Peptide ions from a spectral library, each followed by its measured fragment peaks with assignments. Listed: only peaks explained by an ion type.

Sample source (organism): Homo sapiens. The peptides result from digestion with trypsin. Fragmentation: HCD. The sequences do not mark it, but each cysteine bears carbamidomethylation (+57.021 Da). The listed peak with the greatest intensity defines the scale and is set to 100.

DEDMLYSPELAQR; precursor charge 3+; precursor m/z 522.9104
[136.076,66] "immonium Y"
[175.120,37] "y(1)"
[217.083,40] "a(2)"
[245.078,19] "b(2)"
[330.145,28] "int YSP-H2O"
[348.156,20] "int YSP"
[357.202,86] "y(6)(2+)"
[360.105,59] "b(3)"
[374.216,45] "y(3)"
[487.302,85] "y(4)"
[491.147,22] "b(4)"
[604.229,19] "b(5)"
[616.341,51] "y(5)"
[713.398,100] "y(6)"
[800.424,29] "y(7)"
[963.496,18] "y(8)"
Posterior probability: 99%